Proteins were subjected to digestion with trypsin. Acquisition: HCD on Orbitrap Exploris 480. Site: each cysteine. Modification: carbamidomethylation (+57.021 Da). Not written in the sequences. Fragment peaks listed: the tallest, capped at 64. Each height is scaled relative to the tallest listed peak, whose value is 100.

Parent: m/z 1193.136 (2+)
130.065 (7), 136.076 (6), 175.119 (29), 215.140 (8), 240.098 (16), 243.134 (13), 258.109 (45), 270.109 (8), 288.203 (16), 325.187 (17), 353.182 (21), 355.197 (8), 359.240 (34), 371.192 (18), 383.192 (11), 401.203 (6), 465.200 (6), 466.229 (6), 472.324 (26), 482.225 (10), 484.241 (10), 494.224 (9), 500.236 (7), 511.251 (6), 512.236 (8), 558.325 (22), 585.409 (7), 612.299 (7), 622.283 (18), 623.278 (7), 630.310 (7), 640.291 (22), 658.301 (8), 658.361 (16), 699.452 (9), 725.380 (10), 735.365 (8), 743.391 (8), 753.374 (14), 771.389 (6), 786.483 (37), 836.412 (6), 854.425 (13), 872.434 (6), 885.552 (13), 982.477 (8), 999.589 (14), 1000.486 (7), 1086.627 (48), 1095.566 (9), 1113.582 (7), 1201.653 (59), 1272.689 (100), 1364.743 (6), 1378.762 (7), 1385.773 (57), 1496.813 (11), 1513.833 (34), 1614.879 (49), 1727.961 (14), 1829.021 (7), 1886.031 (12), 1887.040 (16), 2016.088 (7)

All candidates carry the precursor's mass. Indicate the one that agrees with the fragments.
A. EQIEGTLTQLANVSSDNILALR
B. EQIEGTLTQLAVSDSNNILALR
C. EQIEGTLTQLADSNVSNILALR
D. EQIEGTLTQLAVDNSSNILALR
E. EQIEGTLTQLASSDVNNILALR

Pick C, EQIEGTLTQLADSNVSNILALR. Number of matched b and y ions: 22 for A, 22 for B, 26 for C, 23 for D and 22 for E.

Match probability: 99%
Matched peaks: 1272.689 [y12], 1201.653 [y11], 1385.773 [y13], 1614.879 [y15], 1086.627 [y10], 258.109 [b2], 786.483 [y7], 1513.833 [y14], 359.240 [y3], 175.119 [y1], 472.324 [y4], 640.291 [b6-H2O], 353.182 [b3-H2O], 371.192 [b3], 240.098 [b2-H2O], 288.203 [y2], 1887.040 [y18 iso1], 999.589 [y9], 1727.961 [y16], 753.374 [b7-H2O], 885.552 [y8], 243.134 [int(IE)], 854.425 [b8-H2O], 1886.031 [y18], 1496.813 [y14-NH3], 482.225 [b4-H2O], 1095.566 [b10-H2O], 699.452 [y6], 215.140 [int(TL)], 982.477 [b9-H2O], 658.301 [b6], 743.391 [a7], 1113.582 [b10], 630.310 [a6], 585.409 [y5], 1000.486 [b9], 500.236 [b4], 1829.021 [y17], 872.434 [b8], 771.389 [b7], 401.203 [int(IEGT)]